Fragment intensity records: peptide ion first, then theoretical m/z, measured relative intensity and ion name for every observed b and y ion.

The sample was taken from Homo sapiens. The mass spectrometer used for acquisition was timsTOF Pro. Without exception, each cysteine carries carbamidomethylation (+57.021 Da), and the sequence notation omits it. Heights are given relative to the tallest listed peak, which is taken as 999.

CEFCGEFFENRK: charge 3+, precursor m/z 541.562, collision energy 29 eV
<peaks>
290.081; 270 "b2"
303.214; 223 "y2"
347.188; 591 "y5^2"
417.257; 579 "y3"
420.722; 173 "y6^2"
437.149; 156 "b3"
513.754; 244 "y8^2"
546.299; 999 "y4"
593.769; 359 "y9^2"
597.180; 276 "b4"
654.201; 435 "b5"
667.303; 212 "y10^2"
693.368; 720 "y5"
731.825; 147 "y11^2"
783.244; 35 "b6"
840.436; 385 "y6"
930.312; 132 "b7"
969.479; 156 "y7"
1026.500; 297 "y8"
1186.531; 135 "y9"
</peaks>

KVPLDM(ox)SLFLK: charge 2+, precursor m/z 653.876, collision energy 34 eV
<peaks>
260.197; 608 "y2"
407.265; 369 "y3"
520.349; 304 "y4"
754.417; 119 "y6"
869.444; 109 "y7"
900.486; 304 "b8"
982.528; 999 "y8"
1079.581; 945 "y9"
1178.649; 109 "y10"
</peaks>

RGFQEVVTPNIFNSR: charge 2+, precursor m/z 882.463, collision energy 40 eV
<peaks>
262.151; 999 "y2"
361.198; 534 "b3"
523.262; 806 "y4"
618.299; 749 "b5"
636.346; 681 "y5"
717.368; 465 "b6"
847.442; 556 "y7"
917.484; 125 "b8"
948.490; 307 "y8"
1047.558; 238 "y9"
1128.580; 465 "b10"
1146.627; 545 "y10"
1241.664; 397 "b11"
1275.669; 500 "y11"
</peaks>

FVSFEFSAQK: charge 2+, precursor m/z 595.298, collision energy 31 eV
<peaks>
247.144; 628 "b2"
275.171; 711 "y2"
334.176; 639 "b3"
346.208; 659 "y3"
433.241; 484 "y4"
580.309; 577 "y5"
709.352; 587 "y6"
856.420; 381 "y7"
943.452; 999 "y8"
1042.520; 484 "y9"
</peaks>